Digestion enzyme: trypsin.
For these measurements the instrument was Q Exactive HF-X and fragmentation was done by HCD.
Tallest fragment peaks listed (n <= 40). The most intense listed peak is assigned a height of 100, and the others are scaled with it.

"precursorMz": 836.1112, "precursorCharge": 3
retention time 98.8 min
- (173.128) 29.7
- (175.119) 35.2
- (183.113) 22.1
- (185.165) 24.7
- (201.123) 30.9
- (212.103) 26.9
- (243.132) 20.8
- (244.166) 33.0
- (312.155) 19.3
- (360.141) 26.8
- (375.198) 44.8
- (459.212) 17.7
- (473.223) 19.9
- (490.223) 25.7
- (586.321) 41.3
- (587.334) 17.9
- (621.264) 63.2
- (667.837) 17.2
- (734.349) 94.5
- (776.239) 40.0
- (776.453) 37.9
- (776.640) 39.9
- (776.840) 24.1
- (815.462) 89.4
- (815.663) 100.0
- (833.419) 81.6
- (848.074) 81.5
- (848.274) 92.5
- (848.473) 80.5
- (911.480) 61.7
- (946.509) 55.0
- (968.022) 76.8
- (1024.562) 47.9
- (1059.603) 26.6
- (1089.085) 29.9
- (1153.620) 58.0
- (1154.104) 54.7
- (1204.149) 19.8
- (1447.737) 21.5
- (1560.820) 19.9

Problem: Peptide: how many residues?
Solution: Residue count: 21.

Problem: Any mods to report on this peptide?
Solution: Nope.

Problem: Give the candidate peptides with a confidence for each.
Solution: VTEELLTDNRYLLLVLMDAER [99%]

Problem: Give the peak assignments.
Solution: 173.13 [a2+]; 175.12 [y1+]; 183.11 [b2-H2O+]; 201.12 [b2+]; 243.13 [internal EL]; 312.16 [b3-H2O+]; 360.14 [internal TEE]; 375.20 [y3+]; 459.21 [b4+]; 473.22 [internal TEEL]; 490.22 [y4+]; 621.26 [y5+]; 667.84 [b11++]; 734.35 [y6+]; 833.42 [y7+]; 911.48 [y15++]; 946.51 [y8+]; 968.02 [y16++]; 1024.56 [y17++]; 1059.60 [y9+]; 1089.09 [y18++]; 1153.62 [y19++]; 1204.15 [y20++]; 1447.74 [b12+]; 1560.82 [b13+]

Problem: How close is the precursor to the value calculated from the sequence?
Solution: m/z calculated: 836.1122. Resulting error: -1.2 ppm.

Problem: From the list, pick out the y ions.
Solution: y1, y3, y4, y5, y6, y7, y8, y9, y15, y16, y17, y18, y19 and y20.